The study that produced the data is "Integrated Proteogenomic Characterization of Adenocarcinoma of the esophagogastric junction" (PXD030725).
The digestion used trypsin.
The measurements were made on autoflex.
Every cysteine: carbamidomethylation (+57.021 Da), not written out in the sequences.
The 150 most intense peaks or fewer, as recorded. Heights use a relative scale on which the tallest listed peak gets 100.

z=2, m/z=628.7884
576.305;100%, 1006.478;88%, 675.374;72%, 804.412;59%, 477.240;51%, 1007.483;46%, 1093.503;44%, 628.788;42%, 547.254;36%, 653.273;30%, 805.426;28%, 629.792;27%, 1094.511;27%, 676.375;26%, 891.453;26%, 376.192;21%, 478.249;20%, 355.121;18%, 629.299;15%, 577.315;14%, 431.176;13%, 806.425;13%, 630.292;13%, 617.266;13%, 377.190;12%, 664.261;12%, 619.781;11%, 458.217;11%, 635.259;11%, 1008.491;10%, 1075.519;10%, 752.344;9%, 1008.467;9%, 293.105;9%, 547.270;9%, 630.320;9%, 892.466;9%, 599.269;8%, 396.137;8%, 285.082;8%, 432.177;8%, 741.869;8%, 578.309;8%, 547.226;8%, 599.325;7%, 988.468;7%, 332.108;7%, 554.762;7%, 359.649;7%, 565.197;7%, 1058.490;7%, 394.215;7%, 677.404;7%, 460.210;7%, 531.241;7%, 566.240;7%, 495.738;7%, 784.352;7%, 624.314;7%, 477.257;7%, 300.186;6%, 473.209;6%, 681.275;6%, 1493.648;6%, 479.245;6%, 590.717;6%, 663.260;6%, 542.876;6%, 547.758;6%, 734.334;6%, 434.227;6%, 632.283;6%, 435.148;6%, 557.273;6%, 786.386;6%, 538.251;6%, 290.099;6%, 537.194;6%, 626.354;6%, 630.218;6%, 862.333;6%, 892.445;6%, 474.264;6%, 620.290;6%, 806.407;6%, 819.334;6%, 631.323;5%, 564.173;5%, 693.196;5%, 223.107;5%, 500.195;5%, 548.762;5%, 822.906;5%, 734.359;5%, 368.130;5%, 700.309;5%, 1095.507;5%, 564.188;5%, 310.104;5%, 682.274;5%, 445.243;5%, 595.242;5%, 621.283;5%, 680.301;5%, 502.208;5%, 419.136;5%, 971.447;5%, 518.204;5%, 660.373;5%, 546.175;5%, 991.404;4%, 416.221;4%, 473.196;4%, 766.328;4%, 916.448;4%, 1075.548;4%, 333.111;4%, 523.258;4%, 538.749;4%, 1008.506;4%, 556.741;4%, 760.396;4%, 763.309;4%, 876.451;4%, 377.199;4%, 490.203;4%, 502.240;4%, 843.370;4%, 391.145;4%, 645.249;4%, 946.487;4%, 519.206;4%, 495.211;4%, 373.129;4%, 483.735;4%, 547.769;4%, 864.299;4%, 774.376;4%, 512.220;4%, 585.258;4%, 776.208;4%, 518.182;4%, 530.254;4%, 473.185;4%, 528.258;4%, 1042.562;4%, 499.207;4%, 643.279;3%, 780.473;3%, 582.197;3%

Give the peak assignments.
376.19 [y4]; 477.24 [y5]; 576.31 [y6]; 675.37 [y7]; 804.41 [y8]; 891.45 [y9]; 1006.48 [y10]; 1093.50 [y11]; 547.25 [y11++]; 582.20 [b5]; 681.28 [b6]; 460.21 [y5-NH3]; 988.47 [y10-H2O]; 538.25 [y11-H2O++]; 435.15 [b4-H2O]; 564.19 [b5-H2O]; 663.26 [b6-H2O]; 763.31 [b7-NH3]; 223.11 [a2]; 653.27 [a6]; 619.78 [p-H2O++]; 628.79 [p++]; 290.10 [int. SN(+0.98)S]; 332.11 [int. N(+0.98)SE]; 419.14 [int. SN(+0.98)SE]; 431.18 [int. N(+0.98)SEV]; 377.20 [y4 M+1]; 432.18 [int. N(+0.98)SEV M+1]; 538.75 [y11-H2O++ M+1]; 547.76 [y11++ M+1]; 676.38 [y7 M+1]; 682.27 [b6 M+1]; 1007.48 [y10 M+1]; 1008.49 [y10 M+2]; 1094.51 [y11 M+1]; 1095.51 [y11 M+2]

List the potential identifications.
{"YSN(+0.98)SEVVTGSGR": 0.99}

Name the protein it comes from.
Cytoplasmic FMR1-interacting protein 1 (CYFIP1, Q7L576), residues 366 to 377.